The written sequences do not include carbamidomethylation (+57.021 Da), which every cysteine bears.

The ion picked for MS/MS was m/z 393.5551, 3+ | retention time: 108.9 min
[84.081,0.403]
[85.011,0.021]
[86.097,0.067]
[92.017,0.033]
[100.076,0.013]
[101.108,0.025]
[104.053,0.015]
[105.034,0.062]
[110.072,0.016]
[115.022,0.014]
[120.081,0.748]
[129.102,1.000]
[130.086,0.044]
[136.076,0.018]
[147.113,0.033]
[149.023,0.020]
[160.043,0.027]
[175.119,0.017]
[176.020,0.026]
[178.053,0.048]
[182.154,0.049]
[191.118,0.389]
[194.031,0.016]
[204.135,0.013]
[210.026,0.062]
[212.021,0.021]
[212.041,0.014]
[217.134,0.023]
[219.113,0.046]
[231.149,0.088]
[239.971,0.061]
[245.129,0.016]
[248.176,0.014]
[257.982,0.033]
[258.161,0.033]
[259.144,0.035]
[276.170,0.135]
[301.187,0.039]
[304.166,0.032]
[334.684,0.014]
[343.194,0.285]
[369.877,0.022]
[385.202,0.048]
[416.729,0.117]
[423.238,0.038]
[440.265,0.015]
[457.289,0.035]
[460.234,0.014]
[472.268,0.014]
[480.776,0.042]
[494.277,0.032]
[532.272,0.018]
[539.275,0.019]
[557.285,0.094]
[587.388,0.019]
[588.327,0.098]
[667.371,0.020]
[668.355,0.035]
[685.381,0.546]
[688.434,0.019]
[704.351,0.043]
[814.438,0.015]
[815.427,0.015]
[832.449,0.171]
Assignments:
y1: 147.11
y2: 204.14
y3: 301.19
y4: 457.29
y5: 588.33
y6: 685.38
y6++: 343.19
y7: 832.45
y7++: 416.73
y8++: 480.78
y9+++: 369.88
b2: 219.11
b4: 494.28
y1-H2O: 129.10
y1-NH3: 130.09
y4-NH3: 440.27
y6-NH3: 668.36
y6-NH3++: 334.68
y7-NH3: 815.43
a2: 191.12
int(FP-CO): 217.13
int(FP): 245.13
int(FK-CO): 248.18
int(FK): 276.17
int(PMR): 385.20
int(FKF): 423.24
int(FPMR): 532.27
int(PMRPG): 539.28
imm K-NH3: 84.08
imm K: 101.11
imm M: 104.05
imm F: 120.08
Best match: AFKFPMRPGK (99%)
PTMs: none | Intensity explained: 81% | Cleavages seen: 9 of 9 | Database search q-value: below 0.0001 | Measured neutral mass: 1177.643 Da | Order not shown by the fragments: none

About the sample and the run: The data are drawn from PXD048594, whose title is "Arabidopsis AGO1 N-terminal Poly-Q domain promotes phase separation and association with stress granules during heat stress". The analysed material came from Arabidopsis thaliana. Sample conditions: material: seedlings, GFP immunoprecipitate. Enzymatic digestion was performed using trypsin. Spectra were acquired on Q Exactive Plus.